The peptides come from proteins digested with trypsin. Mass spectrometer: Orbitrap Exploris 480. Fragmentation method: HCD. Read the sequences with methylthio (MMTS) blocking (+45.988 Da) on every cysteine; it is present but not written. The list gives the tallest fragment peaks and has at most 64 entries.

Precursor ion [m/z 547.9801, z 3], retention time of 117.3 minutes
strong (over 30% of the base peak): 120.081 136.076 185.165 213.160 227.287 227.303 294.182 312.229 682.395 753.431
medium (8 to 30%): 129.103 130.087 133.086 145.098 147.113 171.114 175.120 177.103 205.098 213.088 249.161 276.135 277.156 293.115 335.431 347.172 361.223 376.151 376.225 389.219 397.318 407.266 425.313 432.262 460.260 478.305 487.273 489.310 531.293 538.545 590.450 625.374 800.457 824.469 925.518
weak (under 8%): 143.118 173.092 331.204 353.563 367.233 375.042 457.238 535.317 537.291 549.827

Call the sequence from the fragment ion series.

With m/z 547.9801 and charge 3+, the precursor has a neutral mass of 1640.918 Da.

y series from the C-terminal end, starting value H2O + H+ (19.018):
y1 147.113: +128.095 = K
y2 294.182: +147.069 = F
y3 407.266: +113.084 = L/I
y4 478.305: +71.039 = A
y5 625.374: +147.069 = F
y6 682.395: +57.021 = G
y7 753.431: +71.036 = A
y8 824.469: +71.038 = A
y9 925.518: +101.049 = T
Remainder from the last y ion to MH+: 716.41 = residues not identified by this step

b ions, from the N-terminus, starting at a proton (1.007):
b2 213.160: +212.153 = a gap that may be L/I + V (this step gives no order)
b3 312.229: +99.069 = V
b4 425.313: +113.084 = L/I

Given the precursor mass, the b ion at 425.313 and the y ion at 925.518 break bonds that are 292.10 apart: a gap that may be E + Y (this step gives no order)

Putting the steps together: <212.153>VL<292.10>TAAGFALFK. This is not a full sequence. Read L as L or I.

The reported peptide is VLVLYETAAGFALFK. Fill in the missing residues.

212.153 Da is VL, whose residues add up to 212.152.
292.10 Da is YE, whose residues add up to 292.106.
Whole peptide: calculated 1640.918 Da, measured 1640.918.

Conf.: firm
Matched peaks:
120.081: Imm-F
129.103: y1-H2O+
130.087: y1-NH3+
136.076: Imm-Y
145.098: internal TA-CO
147.113: y1+
173.092: internal TA
177.103: internal GF-CO
185.165: a2+
205.098: internal GF
213.160: b2+
276.135: internal AGF
277.156: y2-NH3+
293.115: internal YE
294.182: y2+
312.229: b3+
347.172: internal AAGF
376.225: internal VLY
389.219: internal GFAL
397.318: a4+
407.266: y3+
425.313: b4+
478.305: y4+
489.310: internal LVLY
625.374: y5+
682.395: y6+
753.431: y7+
800.457: b7-H2O+
824.469: y8+
925.518: y9+